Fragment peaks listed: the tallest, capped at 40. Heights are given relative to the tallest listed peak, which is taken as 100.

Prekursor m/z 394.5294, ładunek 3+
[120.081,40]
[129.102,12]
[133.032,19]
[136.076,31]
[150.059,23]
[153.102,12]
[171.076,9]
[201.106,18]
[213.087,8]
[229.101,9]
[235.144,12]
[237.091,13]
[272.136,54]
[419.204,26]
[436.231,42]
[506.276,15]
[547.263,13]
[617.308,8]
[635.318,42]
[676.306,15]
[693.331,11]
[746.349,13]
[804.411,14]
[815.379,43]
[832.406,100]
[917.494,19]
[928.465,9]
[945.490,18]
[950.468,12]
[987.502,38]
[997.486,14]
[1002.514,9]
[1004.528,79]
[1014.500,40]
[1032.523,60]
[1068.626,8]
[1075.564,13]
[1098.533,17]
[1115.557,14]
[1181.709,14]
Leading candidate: RDFQERLSM (secure, 99%)
Calculated mass: 1180.5659 Da | Intensity explained: 62% | Cleavages seen: 7 of 8 | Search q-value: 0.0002 | Protein match: Rho guanine nucleotide exchange factor 18 (ARHGEF18, Q6ZSZ5) | Protein positions: 814-822 | Protein's organism: Homo sapiens | Observed mass: 1180.566 Da | Order not shown by the fragments: R1-D2
Annotation:
[120.081,40] (immonium F)
[129.102,12] (?)
[133.032,19] (?)
[136.076,31] (?)
[150.059,23] (y1)
[153.102,12] (?)
[171.076,9] (?)
[201.106,18] (?)
[213.087,8] (?)
[229.101,9] (?)
[235.144,12] (?)
[237.091,13] (y2)
[272.136,54] (b2)
[419.204,26] (b3)
[436.231,42] (?)
[506.276,15] (y4)
[547.263,13] (b4)
[617.308,8] (y5-H2O)
[635.318,42] (y5)
[676.306,15] (b5)
[693.331,11] (?)
[746.349,13] (y6-NH3)
[804.411,14] (a6)
[815.379,43] (b6-NH3)
[832.406,100] (b6)
[917.494,19] (a7)
[928.465,9] (b7-NH3)
[945.490,18] (b7)
[950.468,12] (?)
[987.502,38] (?)
[997.486,14] (?)
[1002.514,9] (?)
[1004.528,79] (a8)
[1014.500,40] (?)
[1032.523,60] (b8)
[1068.626,8] (?)
[1075.564,13] (?)
[1098.533,17] (?)
[1115.557,14] (?)
[1181.709,14] (?)

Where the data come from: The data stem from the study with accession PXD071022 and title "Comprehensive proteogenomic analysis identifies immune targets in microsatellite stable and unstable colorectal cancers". The sample material stems from Homo sapiens. Sample details: material: primary tumor tissue (large intestine); clinical group: colorectal adenocarcinoma; extract: HLA class I peptides (W6/32 immunoprecipitation). Digestion enzyme: none used. The peptides were measured on Orbitrap Ascend.